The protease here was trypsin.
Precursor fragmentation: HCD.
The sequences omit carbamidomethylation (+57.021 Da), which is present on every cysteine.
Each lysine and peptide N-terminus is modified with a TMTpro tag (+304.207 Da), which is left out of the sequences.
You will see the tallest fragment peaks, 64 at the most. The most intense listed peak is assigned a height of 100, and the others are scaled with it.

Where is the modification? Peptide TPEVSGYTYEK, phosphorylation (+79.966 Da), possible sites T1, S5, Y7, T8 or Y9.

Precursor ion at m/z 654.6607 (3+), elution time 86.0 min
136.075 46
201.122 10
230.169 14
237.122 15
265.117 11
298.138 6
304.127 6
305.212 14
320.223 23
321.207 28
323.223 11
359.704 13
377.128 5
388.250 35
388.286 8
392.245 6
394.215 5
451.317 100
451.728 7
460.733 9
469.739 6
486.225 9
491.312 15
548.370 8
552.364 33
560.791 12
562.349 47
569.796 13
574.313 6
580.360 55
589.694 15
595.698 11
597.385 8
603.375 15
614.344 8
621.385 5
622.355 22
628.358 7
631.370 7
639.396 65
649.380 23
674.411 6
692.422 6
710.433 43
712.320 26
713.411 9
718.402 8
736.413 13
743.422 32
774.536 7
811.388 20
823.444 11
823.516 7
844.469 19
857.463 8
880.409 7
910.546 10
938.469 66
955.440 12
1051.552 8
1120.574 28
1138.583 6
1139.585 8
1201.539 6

The assignment to T1 agrees with b1 at 486.225, b3 at 712.320 and b4 at 811.388, while the assignment to S5 does not. With the modification on T1 there is a fit to b3 at 712.320, b4 at 811.388 and b6 at 955.440; with it on Y7 there is not. Evidence: b3 at 712.320, b4 at 811.388 and y4 at 844.469. Fits T1. Does not fit T8. Site = T1; peptide = T(+79.97)PEVSGYTYEK.

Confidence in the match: almost certain
Peak annotations:
136.08,immonium Y
305.21,cleaved tag
451.32,y1
486.23,b1
562.35,y2-H2O
580.36,y2
614.34,b3-H3PO4
712.32,b3
713.41,b4-H3PO4
743.42,y3
811.39,b4
844.47,y4
857.46,b6-H3PO4
880.41,b5-H2O
955.44,b6
1201.54,b8-H2O